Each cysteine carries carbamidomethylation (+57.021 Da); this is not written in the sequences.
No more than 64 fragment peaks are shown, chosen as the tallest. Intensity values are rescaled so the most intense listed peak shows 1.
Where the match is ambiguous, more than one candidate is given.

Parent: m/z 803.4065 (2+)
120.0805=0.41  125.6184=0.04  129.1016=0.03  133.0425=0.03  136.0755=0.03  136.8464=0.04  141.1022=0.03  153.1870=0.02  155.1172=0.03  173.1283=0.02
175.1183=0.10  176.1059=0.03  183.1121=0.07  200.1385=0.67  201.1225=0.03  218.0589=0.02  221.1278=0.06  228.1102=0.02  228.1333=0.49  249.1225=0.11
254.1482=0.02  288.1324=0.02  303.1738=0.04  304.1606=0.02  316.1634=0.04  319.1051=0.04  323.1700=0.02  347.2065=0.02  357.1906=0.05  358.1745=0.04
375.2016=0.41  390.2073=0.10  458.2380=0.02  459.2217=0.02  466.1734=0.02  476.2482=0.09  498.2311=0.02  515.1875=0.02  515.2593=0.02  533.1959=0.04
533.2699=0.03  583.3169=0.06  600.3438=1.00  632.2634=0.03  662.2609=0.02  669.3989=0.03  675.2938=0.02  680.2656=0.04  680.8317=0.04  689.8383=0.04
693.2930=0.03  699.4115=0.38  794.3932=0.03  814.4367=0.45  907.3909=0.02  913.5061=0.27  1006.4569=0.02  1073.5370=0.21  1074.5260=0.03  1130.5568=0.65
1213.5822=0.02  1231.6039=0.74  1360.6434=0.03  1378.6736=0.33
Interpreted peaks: 175.12 -> y1 +R, 303.17 -> y2 +Q, 390.21 -> y3 +S, 600.34 -> y5 +PL, 699.41 -> y6 +V, 814.44 -> y7 +D, 913.51 -> y8 +V, 1073.54 -> y9 +C, 1130.56 -> y10 +G, 1231.60 -> y11 +T, 1378.67 -> y12 +F, 689.84 -> y12 2+, 228.13 -> b2 +NL, 375.20 -> b3 +F, 476.25 -> b4 +T, 533.27 -> b5 +G, 693.29 -> b6 +C, 907.39 -> b8 +VD, 1006.46 -> b9 +V, 583.32 -> y5-NH3, 680.83 -> y12-H2O 2+, 357.19 -> b3-H2O, 358.17 -> b3-NH3, 458.24 -> b4-H2O, 459.22 -> b4-NH3, 515.26 -> b5-H2O, 675.29 -> b6-H2O, 200.14 -> a2, 347.21 -> a3, 794.39 -> precursor-H2O 2+, 173.13 -> int(LS-CO), 183.11 -> int(LS-H2O), 201.12 -> int(LS), 218.06 -> int(GC), 221.13 -> int(FT-CO), 249.12 -> int(FT), 319.11 -> int(TGC), 466.17 -> int(FTGC), 120.08 -> imm(F), 133.04 -> imm(C(cam))
Proposed peptide: NLFTGCVDVPLSQR
Conf.: 99%
Mods: only the fixed ones; Calculated mass: 1604.7981 Da; Protein: phosphoglycerate mutase (2,3-diphosphoglycerate-dependent) (AXG93_4170s1030, A0A176VMV5); Protein positions: 109-122; Order not shown by the fragments: N1-L2, P10-L11

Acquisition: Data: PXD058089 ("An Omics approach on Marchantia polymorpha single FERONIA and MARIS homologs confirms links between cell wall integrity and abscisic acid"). Organism of origin: Marchantia polymorpha. Conditions of this sample: run type: fraction series; material: thallus with rhizoids; pooled conditions: Tak-1, Tak-2, Mpfer-1, Mpmri-1; extract: strong cation exchange fractionation; fraction: SCX fraction 8. Protease for the digest: trypsin. The measurements used Q Exactive Plus as the mass spectrometer and HCD for fragmentation.